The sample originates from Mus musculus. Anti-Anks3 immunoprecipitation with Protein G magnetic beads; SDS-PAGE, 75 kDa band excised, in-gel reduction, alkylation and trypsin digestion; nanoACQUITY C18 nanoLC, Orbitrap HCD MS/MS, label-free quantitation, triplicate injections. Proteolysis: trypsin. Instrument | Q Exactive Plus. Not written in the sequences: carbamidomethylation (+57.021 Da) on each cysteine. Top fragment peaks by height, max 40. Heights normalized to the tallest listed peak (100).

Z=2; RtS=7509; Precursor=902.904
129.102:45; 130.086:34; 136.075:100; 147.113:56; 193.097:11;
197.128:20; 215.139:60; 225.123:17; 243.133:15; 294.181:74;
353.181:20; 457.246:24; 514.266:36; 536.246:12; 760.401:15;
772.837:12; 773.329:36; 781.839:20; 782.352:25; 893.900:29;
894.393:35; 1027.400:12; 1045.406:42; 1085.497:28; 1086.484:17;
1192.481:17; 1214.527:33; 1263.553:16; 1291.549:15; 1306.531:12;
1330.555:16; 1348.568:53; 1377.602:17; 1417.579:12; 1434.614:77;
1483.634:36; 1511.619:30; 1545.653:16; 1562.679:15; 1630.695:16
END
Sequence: ELQGYESTDFVGYFK plus a sodium ion in place of a proton (+21.982 Da), site not determined (90%)
From protein: Scinderin (Scin, Q60604); Residues: 98-112; Precursor neutral mass: 1803.793 Da
Fragment ions: 147.113 y1; 294.181 y2; 457.246 y3; 514.266 y4; 760.401 y6; 1085.497 y9; 1214.527 y10; 1377.602 y11; 1434.614 y12; 1562.679 y13; 781.839 y13^2; 243.133 b2; 1045.406 b9; 1192.481 b10; 1291.549 b11; 1348.568 b12; 1511.619 b13; 129.102 y1-H2O; 130.086 y1-NH3; 1417.579 y12-NH3; 1545.653 y13-NH3; 772.837 y13-H2O^2; 773.329 y13-NH3^2; 225.123 b2-H2O; 353.181 b3-H2O; 1027.400 b9-H2O; 1330.555 b12-H2O; 215.139 a2; 1263.553 a11; 1483.634 a13; 893.900 precursor-H2O^2; 894.393 precursor-NH3^2; 136.075 Imm-Y